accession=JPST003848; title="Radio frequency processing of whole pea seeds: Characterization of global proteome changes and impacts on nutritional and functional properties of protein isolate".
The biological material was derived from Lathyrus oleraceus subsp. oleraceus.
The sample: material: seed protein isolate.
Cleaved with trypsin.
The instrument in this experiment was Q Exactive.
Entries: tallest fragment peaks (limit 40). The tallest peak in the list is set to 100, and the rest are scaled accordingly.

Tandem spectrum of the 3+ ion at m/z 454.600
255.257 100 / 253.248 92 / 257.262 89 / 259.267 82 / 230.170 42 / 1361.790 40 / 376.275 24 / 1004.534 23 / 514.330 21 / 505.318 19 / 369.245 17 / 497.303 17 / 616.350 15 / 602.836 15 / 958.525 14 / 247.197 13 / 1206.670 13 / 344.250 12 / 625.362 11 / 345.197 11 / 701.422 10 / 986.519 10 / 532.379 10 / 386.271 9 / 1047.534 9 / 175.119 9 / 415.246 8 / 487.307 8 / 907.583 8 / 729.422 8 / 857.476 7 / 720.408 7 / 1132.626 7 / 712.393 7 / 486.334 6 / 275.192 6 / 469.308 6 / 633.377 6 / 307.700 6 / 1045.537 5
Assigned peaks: 376.275: y1 +K(+229.16), 505.318: y2 +E, 633.377: y3 +Q, 720.408: y4 +S, 386.271: b1 +(+229.16)-R, 514.330: b2 +Q, 729.422: b4 +QS, 857.476: b5 +Q, 986.519: b6 +E, 487.307: y2-H2O, 616.350: y3-NH3, 497.303: b2-NH3, 625.362: b3-NH3, 712.393: b4-NH3, 486.334: a2, 701.422: a4, 958.525: a6, 1361.790: precursor, 230.170: intact tag
Ranked matches:
#1 (+229.16)-RQQSQEK(+229.16) (99%)
Monoisotopic mass: 1360.7829 Da | Explained intensity: 34% | Bond coverage: 6 of 6 | Precursor neutral mass: 1360.778 Da | Order taken from the database: none